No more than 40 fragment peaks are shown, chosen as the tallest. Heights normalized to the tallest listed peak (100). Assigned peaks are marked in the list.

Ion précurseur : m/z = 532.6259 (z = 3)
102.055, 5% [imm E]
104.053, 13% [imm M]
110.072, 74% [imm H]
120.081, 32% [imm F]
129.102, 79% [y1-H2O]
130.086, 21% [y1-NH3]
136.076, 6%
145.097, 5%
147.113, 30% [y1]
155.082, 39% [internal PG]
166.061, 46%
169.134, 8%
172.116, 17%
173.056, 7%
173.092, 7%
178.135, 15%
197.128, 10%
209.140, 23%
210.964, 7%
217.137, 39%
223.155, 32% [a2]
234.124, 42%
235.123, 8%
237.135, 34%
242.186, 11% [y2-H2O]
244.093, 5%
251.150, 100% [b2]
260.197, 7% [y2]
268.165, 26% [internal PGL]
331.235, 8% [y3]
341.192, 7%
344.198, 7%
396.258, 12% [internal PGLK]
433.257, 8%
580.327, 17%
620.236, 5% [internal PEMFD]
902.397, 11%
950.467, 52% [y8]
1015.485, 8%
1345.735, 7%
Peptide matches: {"LHPGLKPEMFDALK": "90%"}
Formula: C74H118N18O19S
Calculated monoisotopic mass: 1594.8541 Da
Share of listed intensity explained: 61%
Backbone bonds with an ion: 5 of 13
Stretches of unproven order: L1-H2, P3-K6, P7-D11

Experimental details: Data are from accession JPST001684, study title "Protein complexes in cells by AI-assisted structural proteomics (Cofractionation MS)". Organism(s): Bacillus subtilis subsp. subtilis str. 168. Sample conditions: strain: 168. Digestion of the proteins employed trypsin. Acquired on Q Exactive.